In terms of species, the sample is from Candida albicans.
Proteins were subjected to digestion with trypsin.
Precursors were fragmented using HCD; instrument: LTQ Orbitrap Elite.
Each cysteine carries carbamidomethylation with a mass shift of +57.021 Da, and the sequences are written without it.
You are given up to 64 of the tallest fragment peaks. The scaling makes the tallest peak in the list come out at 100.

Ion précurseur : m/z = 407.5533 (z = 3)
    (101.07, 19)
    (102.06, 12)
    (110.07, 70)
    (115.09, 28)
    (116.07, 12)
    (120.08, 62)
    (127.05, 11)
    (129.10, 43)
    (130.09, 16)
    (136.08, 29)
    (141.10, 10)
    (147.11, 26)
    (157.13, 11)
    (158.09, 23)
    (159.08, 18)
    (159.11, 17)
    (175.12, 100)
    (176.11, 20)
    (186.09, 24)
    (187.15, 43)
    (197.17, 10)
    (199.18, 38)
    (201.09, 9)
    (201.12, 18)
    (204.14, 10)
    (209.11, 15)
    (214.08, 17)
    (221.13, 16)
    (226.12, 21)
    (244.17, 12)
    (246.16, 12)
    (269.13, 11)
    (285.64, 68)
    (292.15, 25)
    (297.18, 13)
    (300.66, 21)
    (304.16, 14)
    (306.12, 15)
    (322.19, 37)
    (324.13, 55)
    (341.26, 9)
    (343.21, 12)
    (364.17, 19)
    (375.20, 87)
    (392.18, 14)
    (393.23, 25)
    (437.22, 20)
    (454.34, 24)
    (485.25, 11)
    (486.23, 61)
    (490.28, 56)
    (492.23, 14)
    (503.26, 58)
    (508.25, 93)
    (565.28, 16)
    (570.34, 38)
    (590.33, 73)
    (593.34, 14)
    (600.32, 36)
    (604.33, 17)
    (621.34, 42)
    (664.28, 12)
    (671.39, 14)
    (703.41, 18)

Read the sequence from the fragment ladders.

Since the precursor at m/z 407.5533 has charge 3+, its neutral mass is 1219.638 Da.

From a start of water plus a proton (19.018), the y ions read from the C-terminal end:
y1 175.12: +156.10 = R
y2 304.16: +129.04 = E
y3 375.20: +71.04 = A
y4 503.26: +128.06 = Q
y5 600.32: +97.06 = P
Beyond the last y ion, up to the whole peptide (MH+): 620.33 = a gap (residues unknown)

Reading from the N-terminal end, the b series starts at a proton (1.007):
b(n) 322.19: +321.18 = a gap (residues unknown)
b(n) 393.23: +71.04 = A
b(n) 508.25: +115.02 = D
b(n) 621.34: +113.09 = L/I

Sequence with mass gaps: {321.18}ADLPQAER. Any L could be I.

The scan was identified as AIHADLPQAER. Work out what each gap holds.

The gap of 321.18 is AIH, calculated 321.180.
Whole peptide: calculated 1219.631 Da, measured 1219.638.

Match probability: 99%
What each peak is: 101.07 -> immonium Q; 102.06 -> immonium E; 110.07 -> immonium H; 157.13 -> a2; 158.09 -> y1-NH3; 175.12 -> y1; 292.15 -> y5-NH3 2+; 300.66 -> y5 2+; 304.16 -> y2; 322.19 -> b3; 324.13 -> HAD internal; 375.20 -> y3; 393.23 -> b4; 437.22 -> IHAD internal; 485.25 -> y4-H2O; 486.23 -> y4-NH3; 503.26 -> y4; 508.25 -> b5; 593.34 -> a6; 600.32 -> y5; 621.34 -> b6